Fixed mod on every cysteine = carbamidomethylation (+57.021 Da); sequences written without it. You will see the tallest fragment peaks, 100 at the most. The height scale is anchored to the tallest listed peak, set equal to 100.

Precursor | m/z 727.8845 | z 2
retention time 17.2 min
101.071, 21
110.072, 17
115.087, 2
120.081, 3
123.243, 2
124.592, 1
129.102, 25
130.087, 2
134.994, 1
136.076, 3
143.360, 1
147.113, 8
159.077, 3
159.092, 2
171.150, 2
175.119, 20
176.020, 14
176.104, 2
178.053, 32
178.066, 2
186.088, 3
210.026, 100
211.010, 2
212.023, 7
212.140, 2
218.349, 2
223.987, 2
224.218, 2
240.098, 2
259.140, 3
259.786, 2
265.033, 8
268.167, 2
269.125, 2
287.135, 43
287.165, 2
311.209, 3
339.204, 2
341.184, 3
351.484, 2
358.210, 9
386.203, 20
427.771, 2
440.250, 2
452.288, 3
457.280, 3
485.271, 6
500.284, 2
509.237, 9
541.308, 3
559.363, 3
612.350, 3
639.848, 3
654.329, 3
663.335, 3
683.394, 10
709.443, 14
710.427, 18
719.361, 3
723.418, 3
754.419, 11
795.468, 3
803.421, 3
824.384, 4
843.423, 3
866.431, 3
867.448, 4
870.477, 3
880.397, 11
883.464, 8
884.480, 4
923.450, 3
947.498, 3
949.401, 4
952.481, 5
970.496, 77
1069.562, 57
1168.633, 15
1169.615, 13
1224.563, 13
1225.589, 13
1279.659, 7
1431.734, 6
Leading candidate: TGQVVSEAAAHTGVK (prob. 0.99)
PTMs: none
Theoretical neutral mass: 1453.7525 Da
Bond coverage: 9 of 14
Protein match: Coronin (ACA1_260020, L8GFZ9)
Residues: 204-218
Species: Acanthamoeba castellanii
Neutral mass: 1453.754 Da
Order not shown by the fragments: T1-G2, H11-V14
Marked peaks:
ion	m/z
imm. Q	101.071
imm. H	110.072
y1-H2O	129.102
y1-NH3	130.087
y1	147.113
b2	159.077
internal GQ	186.088
a3	259.140
b3-H2O	269.125
b3	287.135
a4	358.210
b4	386.203
a5	457.280
b5	485.271
y5	541.308
y6	612.350
y13-H2O(2+)	639.848
prec-NH3(2+)	719.361
y8	754.419
b9	843.423
y9-NH3	866.431
y9	883.464
y10-H2O	952.481
y10	970.496
y11	1069.562
y12	1168.633
y13-NH3	1279.659

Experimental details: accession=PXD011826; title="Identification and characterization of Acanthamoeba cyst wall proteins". Source species: Acanthamoeba castellanii str. Neff. Recorded for this sample: strain: Neff; material: purified mature cyst walls. Protein digestion was performed with trypsin.